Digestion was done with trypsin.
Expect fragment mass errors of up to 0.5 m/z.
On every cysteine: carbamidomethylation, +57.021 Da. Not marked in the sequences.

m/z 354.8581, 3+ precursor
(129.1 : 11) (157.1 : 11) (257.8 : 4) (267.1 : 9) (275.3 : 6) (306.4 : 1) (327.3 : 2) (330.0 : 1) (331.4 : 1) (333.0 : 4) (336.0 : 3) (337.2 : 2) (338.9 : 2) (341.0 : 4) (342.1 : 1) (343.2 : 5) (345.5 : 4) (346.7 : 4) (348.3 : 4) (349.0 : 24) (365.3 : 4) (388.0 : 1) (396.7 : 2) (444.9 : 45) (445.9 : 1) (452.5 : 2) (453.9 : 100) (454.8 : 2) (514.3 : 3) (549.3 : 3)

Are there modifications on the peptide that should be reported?
No reportable modification.

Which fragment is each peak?
m/z 129.1: a_2+ or y_1-H2O+
m/z 157.1: b_2+
m/z 257.8: b_5++
m/z 275.3: y_5++
m/z 349.0: precursor-H2O+++
m/z 365.3: y_3+
m/z 444.9: y_8-H2O++
m/z 453.9: y_8++
m/z 514.3: b_5+
m/z 549.3: y_5+

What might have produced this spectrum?
GVNKDPSFAK
Probability correct: 99%

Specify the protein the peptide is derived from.
Uncharacterized protein (CGI_10005753, K1RF74), residues 23 to 32; it is shared, with other genes numbering 8.

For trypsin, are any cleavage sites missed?
n = 1; after K4.

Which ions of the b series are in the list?
b2 and b5.

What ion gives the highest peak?
The ion observed at m/z 453.9 is y_8++. It represents the last 8 residues (NKDPSFAK), charge 2+.